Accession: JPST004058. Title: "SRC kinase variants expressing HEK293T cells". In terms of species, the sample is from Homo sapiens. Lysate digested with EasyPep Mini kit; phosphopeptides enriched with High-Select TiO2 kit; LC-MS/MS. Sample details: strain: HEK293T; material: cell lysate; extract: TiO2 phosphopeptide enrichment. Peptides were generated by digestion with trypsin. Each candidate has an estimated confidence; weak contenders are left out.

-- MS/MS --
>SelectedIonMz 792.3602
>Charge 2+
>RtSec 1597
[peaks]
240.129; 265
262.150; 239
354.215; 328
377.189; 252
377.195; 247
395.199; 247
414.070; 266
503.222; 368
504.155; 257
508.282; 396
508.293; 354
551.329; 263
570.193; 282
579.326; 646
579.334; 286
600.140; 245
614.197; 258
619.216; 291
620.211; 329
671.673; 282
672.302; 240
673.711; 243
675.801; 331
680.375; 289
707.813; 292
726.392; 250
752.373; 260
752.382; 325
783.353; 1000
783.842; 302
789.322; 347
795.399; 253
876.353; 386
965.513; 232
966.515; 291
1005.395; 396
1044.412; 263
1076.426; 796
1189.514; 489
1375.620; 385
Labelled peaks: 377.195 is b4-H2O, 395.199 is b4, 508.282 is b5, 551.329 is a6, 579.326 is b6, 619.216 is y4, 783.353 is p-H2O²⁺, 783.842 is p-NH3²⁺, 789.322 is y6, 795.399 is b8, 876.353 is y7, 965.513 is b10, 1005.395 is y8, 1076.426 is y9, 1189.514 is y10, 1375.620 is y12
Best hit: HASVLAESGINY[Phospho]DK
Estimated probability: 99%
PTMs: phosphorylation on Y12; Chemical formula: C65H103N18O26P; Calculated mass: 1582.7029 Da; Error: +1.9 ppm; Bond coverage: 7 of 13; Species: Homo sapiens; Order taken from the database: H1-A2, S3-V4, G9-I10, N11-K14